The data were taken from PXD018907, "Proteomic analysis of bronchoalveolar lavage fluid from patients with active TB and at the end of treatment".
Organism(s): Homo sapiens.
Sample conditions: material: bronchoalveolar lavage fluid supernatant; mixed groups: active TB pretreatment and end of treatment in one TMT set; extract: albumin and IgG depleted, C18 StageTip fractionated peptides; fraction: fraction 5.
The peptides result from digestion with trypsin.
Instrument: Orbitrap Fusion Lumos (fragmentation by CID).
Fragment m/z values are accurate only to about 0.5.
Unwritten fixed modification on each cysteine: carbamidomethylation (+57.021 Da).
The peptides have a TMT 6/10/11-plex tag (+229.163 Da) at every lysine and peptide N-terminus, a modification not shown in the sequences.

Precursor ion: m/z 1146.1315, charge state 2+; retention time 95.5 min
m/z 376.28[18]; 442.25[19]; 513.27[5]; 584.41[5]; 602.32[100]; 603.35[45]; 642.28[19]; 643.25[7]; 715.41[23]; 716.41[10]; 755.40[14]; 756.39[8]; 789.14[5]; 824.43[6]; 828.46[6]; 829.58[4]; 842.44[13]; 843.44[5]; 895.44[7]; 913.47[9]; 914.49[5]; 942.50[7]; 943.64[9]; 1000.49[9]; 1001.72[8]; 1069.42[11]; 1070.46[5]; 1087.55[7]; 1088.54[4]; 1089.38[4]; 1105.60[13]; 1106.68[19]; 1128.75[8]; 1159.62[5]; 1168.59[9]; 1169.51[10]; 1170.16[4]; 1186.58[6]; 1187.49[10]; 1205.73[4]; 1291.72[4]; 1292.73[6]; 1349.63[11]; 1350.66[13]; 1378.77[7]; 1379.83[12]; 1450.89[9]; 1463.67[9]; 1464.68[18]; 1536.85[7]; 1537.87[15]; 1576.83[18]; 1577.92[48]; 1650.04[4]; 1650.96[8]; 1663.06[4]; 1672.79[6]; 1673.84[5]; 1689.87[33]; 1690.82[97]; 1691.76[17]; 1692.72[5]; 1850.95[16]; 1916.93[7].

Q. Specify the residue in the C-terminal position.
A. Lysine, i.e. K.

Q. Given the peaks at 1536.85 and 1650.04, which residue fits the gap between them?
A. The residue matching the gap of 113.19 is leucine or isoleucine (L/I), residue mass 113.08.

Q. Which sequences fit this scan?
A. PDAELSASSVYNLLPEK
Estimated confidence: 99%

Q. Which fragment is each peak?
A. 376.28 [y1]; 442.25 [b2]; 513.27 [b3]; 584.41 [y3-H2O]; 602.32 [y3]; 603.35 [y3 isotope]; 642.28 [b4]; 643.25 [b4 isotope]; 715.41 [y4]; 716.41 [y4 isotope]; 755.40 [b5]; 756.39 [b5 isotope]; 824.43 [b6-H2O]; 828.46 [y5]; 842.44 [b6]; 843.44 [b6 isotope]; 895.44 [b7-H2O]; 913.47 [b7]; 914.49 [b7 isotope]; 942.50 [y6]; 1000.49 [b8]; 1069.42 [b9-H2O]; 1070.46 [b9-H2O isotope]; 1087.55 [b9]; 1105.60 [y7]; 1168.59 [b10-H2O]; 1186.58 [b10]; 1291.72 [y9]; 1349.63 [b11]; 1378.77 [y10]; 1463.67 [b12]; 1536.85 [y12]; 1576.83 [b13]; 1650.04 [y13]; 1672.79 [b14-NH3]; 1673.84 [b14-NH3 isotope]; 1689.87 [b14]